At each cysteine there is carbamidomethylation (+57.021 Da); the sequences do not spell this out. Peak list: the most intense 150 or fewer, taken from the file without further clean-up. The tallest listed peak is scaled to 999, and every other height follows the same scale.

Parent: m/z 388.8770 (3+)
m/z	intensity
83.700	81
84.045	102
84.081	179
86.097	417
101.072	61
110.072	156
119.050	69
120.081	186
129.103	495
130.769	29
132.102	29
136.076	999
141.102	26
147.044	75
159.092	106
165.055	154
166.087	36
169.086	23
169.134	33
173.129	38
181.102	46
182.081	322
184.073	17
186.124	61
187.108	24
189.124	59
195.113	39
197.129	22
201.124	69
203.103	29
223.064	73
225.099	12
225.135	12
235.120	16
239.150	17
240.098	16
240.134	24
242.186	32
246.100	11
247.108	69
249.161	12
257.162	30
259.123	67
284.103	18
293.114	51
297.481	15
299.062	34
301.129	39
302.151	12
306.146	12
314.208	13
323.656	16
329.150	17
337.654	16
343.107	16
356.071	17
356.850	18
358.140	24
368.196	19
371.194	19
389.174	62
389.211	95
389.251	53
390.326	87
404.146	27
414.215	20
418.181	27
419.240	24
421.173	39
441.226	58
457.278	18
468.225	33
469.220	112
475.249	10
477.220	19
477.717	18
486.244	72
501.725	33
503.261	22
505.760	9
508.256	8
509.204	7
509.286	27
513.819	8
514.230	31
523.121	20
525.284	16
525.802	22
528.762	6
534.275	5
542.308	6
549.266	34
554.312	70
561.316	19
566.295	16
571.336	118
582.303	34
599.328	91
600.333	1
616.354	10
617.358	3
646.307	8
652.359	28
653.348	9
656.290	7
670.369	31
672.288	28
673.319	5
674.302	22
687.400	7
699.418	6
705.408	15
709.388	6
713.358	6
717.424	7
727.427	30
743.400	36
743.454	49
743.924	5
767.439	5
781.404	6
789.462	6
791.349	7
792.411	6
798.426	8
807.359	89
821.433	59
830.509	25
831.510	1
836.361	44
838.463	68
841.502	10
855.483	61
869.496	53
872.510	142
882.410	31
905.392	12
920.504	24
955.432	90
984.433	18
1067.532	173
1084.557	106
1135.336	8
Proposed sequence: GKWNLKQQY
Confidence: 98%
Mods: none
Monoisotopic mass: 1163.6087 Da
Precursor mass error: +0.4 ppm
Intensity explained: 40%
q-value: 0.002
Protein: G2/mitotic-specific cyclin-B2 (CCNB2, O95067)
Location: 323-331
Organism: Homo sapiens
Neutral mass: 1163.609 Da
Annotated peaks: y(1) +Y (182.081) | y(4) +KQQ (566.295) | b(2) +GK (186.124) | b(4) +WN (486.244) | b(5) +L (599.328) | b(6) +K (727.427) | b(7) +Q (855.483) | y(2)-NH3 (293.114) | y(3)-NH3 (421.173) | y(4)-NH3 (549.266) | b(4)-NH3 (469.220) | b(5)-NH3 (582.303) | b(7)-NH3 (838.463) | b(7)-H2O²⁺ (419.240) | a(5) (571.336) | int WNL (414.215) | int KWNL (542.308) | immonium Q-NH3 (84.045) | immonium K-NH3 (84.081) | immonium L/I (86.097) | immonium Q (101.072) | immonium Y (136.076) | immonium W (159.092) | b(5) iso1 (600.333)

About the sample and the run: The sample was sourced from Homo sapiens. No protease was added before measurement. The peptides were measured on Q Exactive HF.